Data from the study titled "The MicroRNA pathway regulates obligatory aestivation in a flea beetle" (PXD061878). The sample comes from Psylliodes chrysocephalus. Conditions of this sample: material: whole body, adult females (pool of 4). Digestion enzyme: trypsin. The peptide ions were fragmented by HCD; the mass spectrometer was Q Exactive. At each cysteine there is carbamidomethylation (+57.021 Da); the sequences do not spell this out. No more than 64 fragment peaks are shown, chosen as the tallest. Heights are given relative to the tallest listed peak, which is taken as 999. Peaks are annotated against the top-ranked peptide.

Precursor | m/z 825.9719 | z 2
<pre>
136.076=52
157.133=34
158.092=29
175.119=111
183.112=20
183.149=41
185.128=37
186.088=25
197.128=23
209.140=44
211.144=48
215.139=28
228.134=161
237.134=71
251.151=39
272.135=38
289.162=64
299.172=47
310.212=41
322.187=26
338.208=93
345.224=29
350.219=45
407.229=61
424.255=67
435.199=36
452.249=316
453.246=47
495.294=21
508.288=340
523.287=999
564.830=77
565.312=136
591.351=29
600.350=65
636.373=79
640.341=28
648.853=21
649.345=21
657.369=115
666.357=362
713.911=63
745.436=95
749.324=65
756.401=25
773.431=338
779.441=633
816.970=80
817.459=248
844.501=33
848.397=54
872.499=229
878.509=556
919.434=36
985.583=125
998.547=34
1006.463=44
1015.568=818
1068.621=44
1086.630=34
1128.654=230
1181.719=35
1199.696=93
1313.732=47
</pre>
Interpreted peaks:
  175.12 y1
  289.16 y2
  565.31 y4
  666.36 y5
  779.44 y6
  878.51 y7
  1015.57 y8
  508.29 y8++
  1128.65 y9
  564.83 y9++
  1313.73 y11
  657.37 y11++
  713.91 y12++
  338.21 b3
  452.25 b4
  523.29 b5
  636.37 b6
  773.43 b7
  872.50 b8
  985.58 b9
  1086.63 b10
  158.09 y1-NH3
  272.14 y2-NH3
  435.20 y3-NH3
  998.55 y8-NH3
  648.85 y11-NH3++
  756.40 b7-NH3
  1068.62 b10-H2O
  591.35 b11-H2O++
  197.13 a2
  310.21 a3
  424.26 a4
  495.29 a5
  745.44 a7
  844.50 a8
  816.97 precursor-H2O++
  817.46 precursor-NH3++
  157.13 int(AL-CO)
  185.13 int(AL)
  186.09 int(NA)
  209.14 int(HV-CO)
  215.14 int(IT)
  228.13 int(LN)
  237.13 int(HV)
  251.15 int(LH)
  299.17 int(LNA)
  322.19 int(ALH)
  350.22 int(LHV)
  136.08 immonium Y
Proposed peptide: [Gln->pyro-Glu]-QLLNALHVITLYNR
Estimated confidence: 0.99
Bond coverage: 11 of 13
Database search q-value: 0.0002
Source protein: Alpha-1,4 glucan phosphorylase (PSYICH_LOCUS817, A0A9P0CIF6)
Protein positions: 577-590
Species: Psylliodes chrysocephalus
Stretches of unproven order: Q1-L2, L11-Y12